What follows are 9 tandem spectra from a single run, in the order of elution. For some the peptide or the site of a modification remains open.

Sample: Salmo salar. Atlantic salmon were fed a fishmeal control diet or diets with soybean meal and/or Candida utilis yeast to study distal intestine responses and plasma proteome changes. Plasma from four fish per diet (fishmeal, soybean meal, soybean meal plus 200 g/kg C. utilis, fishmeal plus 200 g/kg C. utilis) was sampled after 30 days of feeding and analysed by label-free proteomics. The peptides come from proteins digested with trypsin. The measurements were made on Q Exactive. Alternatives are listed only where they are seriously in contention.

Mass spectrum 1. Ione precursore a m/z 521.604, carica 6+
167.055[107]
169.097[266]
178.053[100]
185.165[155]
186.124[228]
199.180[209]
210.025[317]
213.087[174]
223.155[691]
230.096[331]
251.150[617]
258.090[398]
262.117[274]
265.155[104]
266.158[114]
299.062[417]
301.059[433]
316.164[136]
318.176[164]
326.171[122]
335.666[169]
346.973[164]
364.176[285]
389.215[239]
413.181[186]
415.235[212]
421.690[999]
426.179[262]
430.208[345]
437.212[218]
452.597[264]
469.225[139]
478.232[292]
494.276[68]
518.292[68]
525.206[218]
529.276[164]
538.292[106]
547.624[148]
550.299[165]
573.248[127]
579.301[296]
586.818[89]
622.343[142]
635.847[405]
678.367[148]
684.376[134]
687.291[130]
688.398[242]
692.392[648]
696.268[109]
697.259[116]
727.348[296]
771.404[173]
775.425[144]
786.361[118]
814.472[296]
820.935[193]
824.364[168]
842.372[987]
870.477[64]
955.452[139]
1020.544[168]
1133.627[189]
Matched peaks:
| m/z | ion |
|---|---|
| 318.176 | y3 +GNK |
| 389.215 | y4 +A |
| 335.666 | y7^2 +GSH |
| 727.348 | y8 +G |
| 364.176 | y8^2 |
| 842.372 | y9 +N(+0.98) |
| 421.690 | y9^2 |
| 955.452 | y10 +I |
| 478.232 | y10^2 |
| 251.150 | b2 +HI |
| 437.212 | b4 +AD |
| 550.299 | b5 +L |
| 678.367 | b7 +AG |
| 579.301 | b11^2 |
| 635.847 | b12^2 +I |
| 692.392 | b13^2 +L |
| 494.276 | b14^3 +P |
| 820.935 | b15^2 +C(+57.02) |
| 547.624 | b15^3 |
| 824.364 | y9-H2O |
| 413.181 | y9-NH3^2 |
| 469.225 | y10-H2O^2 |
| 223.155 | a2 |
| 169.097 | internal PA |
| 230.096 | internal PC(+57.02)-CO |
| 258.090 | internal PC(+57.02) |
| 262.117 | internal FN |
| 316.164 | internal PAF |
| 426.179 | internal PC(+57.02)PA |
| 430.208 | internal PAFN |
| 529.276 | internal PAFNV |
| 573.248 | internal PC(+57.02)PAF |
| 687.291 | internal PC(+57.02)PAFN |
Likeliest peptide: HIADLAGHKDVILPC(+57.02)PAFNVIN(+0.98)GGSHAGNK picked at isotope +1 - fairly high
Elemental formula: C137H215N41O41S; Explained intensity: 65%; Neutral mass: 3123.580 Da (M+1 peak)

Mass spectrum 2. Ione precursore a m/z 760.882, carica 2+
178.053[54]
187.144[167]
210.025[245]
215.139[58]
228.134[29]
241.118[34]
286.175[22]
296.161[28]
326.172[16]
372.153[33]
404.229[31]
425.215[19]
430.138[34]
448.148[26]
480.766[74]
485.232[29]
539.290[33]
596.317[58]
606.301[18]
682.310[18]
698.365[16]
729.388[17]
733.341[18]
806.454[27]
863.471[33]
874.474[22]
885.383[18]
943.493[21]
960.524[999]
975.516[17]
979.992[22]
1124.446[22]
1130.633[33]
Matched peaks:
| m/z | ion |
|---|---|
| 539.290 | y5 |
| 596.317 | y6 +G |
| 806.454 | y8 +PI |
| 863.471 | y9 +G |
| 960.524 | y10 +P |
| 480.766 | y10^2 |
| 1130.633 | y12 +GL |
| 448.148 | b5 |
| 425.215 | y4-NH3 |
| 943.493 | y10-NH3 |
| 430.138 | b5-H2O |
Likeliest peptide: DGMSGLPGPIGPP(+15.99)GPR - very low
Neutral mass: 1519.749 Da

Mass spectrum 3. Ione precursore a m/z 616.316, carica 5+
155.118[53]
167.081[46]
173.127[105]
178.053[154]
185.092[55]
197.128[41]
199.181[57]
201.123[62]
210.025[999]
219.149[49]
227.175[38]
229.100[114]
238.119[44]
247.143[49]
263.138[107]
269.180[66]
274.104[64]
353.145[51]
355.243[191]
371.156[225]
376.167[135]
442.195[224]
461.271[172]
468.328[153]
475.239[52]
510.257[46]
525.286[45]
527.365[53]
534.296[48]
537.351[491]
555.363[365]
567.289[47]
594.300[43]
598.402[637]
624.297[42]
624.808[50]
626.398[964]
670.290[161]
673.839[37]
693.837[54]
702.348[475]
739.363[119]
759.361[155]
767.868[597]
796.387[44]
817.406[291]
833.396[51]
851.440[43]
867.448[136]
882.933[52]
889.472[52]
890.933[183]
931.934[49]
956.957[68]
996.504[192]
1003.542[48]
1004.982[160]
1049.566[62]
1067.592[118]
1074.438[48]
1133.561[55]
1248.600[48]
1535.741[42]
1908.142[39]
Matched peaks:
| m/z | ion |
|---|---|
| 461.271 | y4 |
| 739.363 | y6 +YD |
| 867.448 | y7 +K |
| 996.504 | y8 +E |
| 1133.561 | y9 +H |
| 567.289 | y9^2 |
| 624.297 | y10^2 +N |
| 673.839 | y11^2 +V |
| 702.348 | y12^2 +G |
| 767.868 | y13^2 +M |
| 817.406 | y14^2 +V |
| 890.933 | y15^2 +F |
| 594.300 | y15^3 |
| 1004.982 | y17^2 +PM |
| 355.243 | b3 +RVV |
| 468.328 | b4 +I |
| 555.363 | b5 +S |
| 626.398 | b6 +A |
| 1067.592 | b11 |
| 534.296 | b11^2 |
| 693.837 | y12-NH3^2 |
| 759.361 | y13-NH3^2 |
| 537.351 | b5-H2O |
| 269.180 | b5-H2O^2 |
| 1049.566 | b11-H2O |
| 525.286 | b11-H2O^2 |
| 527.365 | a5 |
| 598.402 | a6 |
| 167.081 | internal PS-H2O |
| 173.127 | internal IS-CO |
| 185.092 | internal PS |
| 201.123 | internal IS |
| 219.149 | internal FV-CO |
| 229.100 | internal PM |
| 247.143 | internal FV |
| 274.104 | internal SAD |
| 371.156 | internal PSAD |
| 376.167 | internal PMF |
| 442.195 | internal PSADA |
| 475.239 | internal PMFV |
Likeliest peptide: RVVISAPSADAPMFVMGVNHEKYDNSLK picked at isotope +2 - high
Elemental formula: C135H215N37O41S2; Explained intensity: 75%; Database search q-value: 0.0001; Neutral mass: 3076.544 Da (M+2 peak)

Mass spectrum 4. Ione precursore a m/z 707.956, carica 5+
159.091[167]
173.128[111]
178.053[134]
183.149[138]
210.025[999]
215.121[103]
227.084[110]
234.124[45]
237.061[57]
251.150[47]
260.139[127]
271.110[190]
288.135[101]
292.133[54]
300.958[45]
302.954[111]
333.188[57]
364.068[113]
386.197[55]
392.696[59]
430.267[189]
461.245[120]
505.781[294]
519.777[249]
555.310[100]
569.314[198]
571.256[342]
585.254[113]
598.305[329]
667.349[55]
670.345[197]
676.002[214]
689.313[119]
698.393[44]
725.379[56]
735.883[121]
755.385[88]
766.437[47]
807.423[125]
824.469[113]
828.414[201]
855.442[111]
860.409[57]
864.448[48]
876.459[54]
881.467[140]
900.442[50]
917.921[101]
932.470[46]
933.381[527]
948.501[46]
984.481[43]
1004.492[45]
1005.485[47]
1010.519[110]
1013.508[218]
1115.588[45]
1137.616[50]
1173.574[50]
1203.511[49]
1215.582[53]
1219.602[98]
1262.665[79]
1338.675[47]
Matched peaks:
| m/z | ion |
|---|---|
| 333.188 | y3 +GTR |
| 461.245 | y4 +Q |
| 598.305 | y5 +H |
| 824.469 | y7 +LI |
| 1115.588 | y9 +YQ |
| 1262.665 | y10 +F |
| 667.349 | y11^2 +A |
| 735.883 | y12^2 +H |
| 1013.508 | y18^2 |
| 676.002 | y18^3 |
| 670.345 | b5 |
| 386.197 | b6^2 +T |
| 828.414 | b7 +G |
| 519.777 | b9^2 +PI |
| 1137.616 | b10 +V |
| 569.314 | b10^2 |
| 755.385 | b13^2 +WGE |
| 1004.492 | y18-H2O^2 |
| 159.091 | Imm-W |
Likeliest peptide: RVNYHTGPIVWGEPGTN(+0.98)GQHAFYQLIHQGTR picked at isotope +1 - medium; or RVNYHTGPIVWGEPGTNGQ(+0.98)HAFYQLIHQGTR picked at isotope +1 - very low
Neutral mass: 3534.744 Da (M+1 peak)

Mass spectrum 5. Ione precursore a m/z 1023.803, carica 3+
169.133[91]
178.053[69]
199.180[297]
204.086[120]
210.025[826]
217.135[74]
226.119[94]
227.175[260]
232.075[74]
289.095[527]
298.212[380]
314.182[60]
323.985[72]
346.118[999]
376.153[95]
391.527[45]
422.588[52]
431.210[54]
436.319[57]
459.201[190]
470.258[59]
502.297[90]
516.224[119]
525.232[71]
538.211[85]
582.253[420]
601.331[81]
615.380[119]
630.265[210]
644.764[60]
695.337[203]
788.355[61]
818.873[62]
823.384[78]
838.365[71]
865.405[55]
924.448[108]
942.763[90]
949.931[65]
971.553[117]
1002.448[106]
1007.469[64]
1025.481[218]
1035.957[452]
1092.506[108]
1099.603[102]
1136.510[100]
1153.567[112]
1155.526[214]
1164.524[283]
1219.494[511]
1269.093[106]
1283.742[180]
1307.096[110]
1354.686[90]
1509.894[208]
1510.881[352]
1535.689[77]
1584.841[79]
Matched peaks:
| m/z | ion |
|---|---|
| 582.253 | y5 |
| 695.337 | y6 +I |
| 823.384 | y7 +Q |
| 924.448 | y8 +T |
| 1025.481 | y9 +T |
| 1153.567 | y10 +Q |
| 1535.689 | y14 |
| 818.873 | y15^2 +T |
| 949.931 | y17^2 +DF |
| 232.075 | b2 +(+43.01)-GM |
| 289.095 | b3 +G |
| 346.118 | b4 +G |
| 459.201 | b5 +L |
| 516.224 | b6 +G |
| 630.265 | b8 +GG |
| 1007.469 | y9-H2O |
| 1136.510 | y10-NH3 |
| 1155.526 | y23-NH3^2 |
| 1269.093 | y26-NH3^2 |
Likeliest peptide: (+43.01)-GMGGLGGGLGSLGGGDFTSTGHQTTQISSC(+57.02)TK - low
Neutral mass: 3068.387 Da

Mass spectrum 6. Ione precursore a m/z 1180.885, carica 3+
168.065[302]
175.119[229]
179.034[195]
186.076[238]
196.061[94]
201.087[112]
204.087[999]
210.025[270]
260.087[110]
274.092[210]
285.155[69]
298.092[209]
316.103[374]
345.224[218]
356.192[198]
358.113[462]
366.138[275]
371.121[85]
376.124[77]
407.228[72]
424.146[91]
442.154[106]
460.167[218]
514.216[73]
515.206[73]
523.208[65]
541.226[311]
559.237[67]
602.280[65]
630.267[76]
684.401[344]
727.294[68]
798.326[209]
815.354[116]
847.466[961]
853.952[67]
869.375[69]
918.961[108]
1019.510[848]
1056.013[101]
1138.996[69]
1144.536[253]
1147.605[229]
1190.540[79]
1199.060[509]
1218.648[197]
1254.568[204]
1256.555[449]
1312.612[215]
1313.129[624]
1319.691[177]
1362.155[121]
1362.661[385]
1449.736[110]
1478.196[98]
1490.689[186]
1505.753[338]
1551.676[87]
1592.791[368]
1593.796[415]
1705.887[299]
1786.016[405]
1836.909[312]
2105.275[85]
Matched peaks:
| m/z | ion |
|---|---|
| 175.119 | y1 +R |
| 345.224 | y3 +AV |
| 684.401 | y6 +PLE |
| 847.466 | y7 +Y |
| 1019.510 | y9 +GD |
| 1147.605 | y10 +K |
| 1218.648 | y11 +A |
| 1319.691 | y12 +T |
| 1505.753 | y14 +GE |
| 1592.791 | y15 +S |
| 1705.887 | y16 +L |
| 1836.909 | y17 +M |
| 918.961 | y17^2 |
| 1199.060 | y22^2 |
| 1256.555 | y23^2 +D |
| 1313.129 | y24^2 +L |
| 1362.661 | y25^2 +V |
| 1490.689 | y28^2 +ANA |
| 201.087 | b2 +AE |
| 460.167 | b5 +GSD |
| 559.237 | b6 +V |
| 630.267 | b7 +A |
| 815.354 | b9 +NA |
| 1190.540 | y22-NH3^2 |
| 442.154 | b5-H2O |
| 541.226 | b6-H2O |
| 727.294 | b8-NH3 |
| 798.326 | b9-NH3 |
| 602.280 | a7 |
| 260.087 | internal GSD |
| 285.155 | internal VAN |
| 356.192 | internal VANA |
| 1593.796 | y15 isotope |
Likeliest peptide: AEGSDVANAVLDGN(+0.98)DC(+57.02)IMLSGETAKGDYPLEAVR picked at isotope +2 - fairly high
Elemental formula: C147H236N40O57S2; Explained intensity: 60%; Neutral mass: 3539.633 Da (M+2 peak)

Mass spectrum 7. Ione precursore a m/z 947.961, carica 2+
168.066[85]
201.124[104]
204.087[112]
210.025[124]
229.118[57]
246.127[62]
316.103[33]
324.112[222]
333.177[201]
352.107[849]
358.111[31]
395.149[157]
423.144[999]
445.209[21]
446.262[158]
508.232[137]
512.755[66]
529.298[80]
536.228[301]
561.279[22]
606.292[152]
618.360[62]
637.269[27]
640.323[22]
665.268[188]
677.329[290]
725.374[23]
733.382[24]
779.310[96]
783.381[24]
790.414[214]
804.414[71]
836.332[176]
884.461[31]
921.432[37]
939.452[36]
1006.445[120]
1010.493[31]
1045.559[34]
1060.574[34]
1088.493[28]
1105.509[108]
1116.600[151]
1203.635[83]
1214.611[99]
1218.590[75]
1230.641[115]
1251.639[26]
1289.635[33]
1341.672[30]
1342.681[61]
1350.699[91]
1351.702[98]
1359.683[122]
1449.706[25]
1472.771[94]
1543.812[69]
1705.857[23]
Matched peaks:
| m/z | ion |
|---|---|
| 333.177 | y3 +GEK |
| 446.262 | y4 +I |
| 606.292 | y5 +C(+57.02) |
| 677.329 | y6 +A |
| 790.414 | y7 +I |
| 1116.600 | y11 |
| 1230.641 | y12 +N |
| 1359.683 | y13 +E |
| 1472.771 | y14 +L |
| 1543.812 | y15 +A |
| 352.107 | b3 +C(+39.99)AH |
| 423.144 | b4 +A |
| 536.228 | b5 +L |
| 665.268 | b6 +E |
| 779.310 | b7 +N |
| 836.332 | b8 +G |
| 1006.445 | b10 +LG |
| 1105.509 | b11 +V |
| 1218.590 | b12 +I |
| 1289.635 | b13 +A |
| 1341.672 | y13-H2O |
| 1342.681 | y13-NH3 |
| 1088.493 | b11-NH3 |
| 324.112 | a3 |
| 395.149 | a4 |
| 508.232 | a5 |
| 939.452 | parent-NH3^2 |
Likeliest peptide: C(+39.99)AHALENGLGVIAC(+57.02)IGEK - medium
Neutral mass: 1893.907 Da

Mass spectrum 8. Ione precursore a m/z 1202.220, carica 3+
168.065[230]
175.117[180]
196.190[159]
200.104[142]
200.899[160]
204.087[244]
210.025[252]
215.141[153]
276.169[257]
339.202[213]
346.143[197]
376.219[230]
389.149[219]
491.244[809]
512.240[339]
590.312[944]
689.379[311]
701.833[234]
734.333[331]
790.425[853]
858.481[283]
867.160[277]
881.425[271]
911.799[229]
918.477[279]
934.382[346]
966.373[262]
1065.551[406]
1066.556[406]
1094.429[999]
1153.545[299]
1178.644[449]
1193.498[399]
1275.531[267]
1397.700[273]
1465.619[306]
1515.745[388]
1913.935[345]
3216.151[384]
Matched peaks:
| m/z | ion |
|---|---|
| 175.117 | y1 +R |
| 966.373 | y7 |
| 1094.429 | y8 +Q |
| 1193.498 | y9 +V |
| 1465.619 | y12 +SNA |
| 934.382 | b8 |
| 701.833 | b12^2 |
| 1515.745 | b13 +L |
Likeliest peptide: EAFDRDAELQNLLLDTFFSNAVQDC(+57.02)QDSWR picked at isotope +1 - fairly high
Elemental formula: C156H231N43O54S; Explained intensity: 23%; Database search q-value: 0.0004; Neutral mass: 3603.638 Da (M+1 peak)

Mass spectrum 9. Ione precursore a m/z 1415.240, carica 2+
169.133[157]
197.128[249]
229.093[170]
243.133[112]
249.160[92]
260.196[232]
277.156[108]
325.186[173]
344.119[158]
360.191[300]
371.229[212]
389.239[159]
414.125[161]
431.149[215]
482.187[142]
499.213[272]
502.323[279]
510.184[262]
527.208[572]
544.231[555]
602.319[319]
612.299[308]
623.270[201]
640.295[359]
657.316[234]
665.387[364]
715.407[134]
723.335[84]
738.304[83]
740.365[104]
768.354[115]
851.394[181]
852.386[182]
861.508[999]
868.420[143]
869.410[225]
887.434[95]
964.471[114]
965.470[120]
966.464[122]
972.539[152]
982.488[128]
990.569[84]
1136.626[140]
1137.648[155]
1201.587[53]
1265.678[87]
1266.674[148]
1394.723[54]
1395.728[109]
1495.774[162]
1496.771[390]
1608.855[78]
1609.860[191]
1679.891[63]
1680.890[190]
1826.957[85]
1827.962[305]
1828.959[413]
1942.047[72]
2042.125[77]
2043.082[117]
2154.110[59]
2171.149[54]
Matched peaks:
| m/z | ion |
|---|---|
| 260.196 | y2 +LK |
| 389.239 | y3 +E |
| 1609.860 | y13 |
| 1680.890 | y14 +A |
| 1827.962 | y15 +F |
| 2042.125 | y17 +TI |
| 544.231 | b5 |
| 657.316 | b6 +I |
| 371.229 | y3-H2O |
| 527.208 | b5-NH3 |
| 640.295 | b6-NH3 |
| 768.354 | b7-NH3 |
| 868.420 | b8-H2O |
| 869.410 | b8-NH3 |
| 982.488 | b9-NH3 |
| 325.186 | internal QPV |
| 344.119 | internal DNN |
| 360.191 | internal PVY |
| 431.149 | internal SDNN |
| 1828.959 | y15 isotope |
Likeliest peptide: LSDNNIQTIFAVTEEFQPVYKELK picked at isotope +3 - medium; or LSDNNIQ(+0.98)TIFAVTEEFQPVYKELK picked at isotope +2 - very low
Neutral mass: 2828.465 Da (M+3 peak)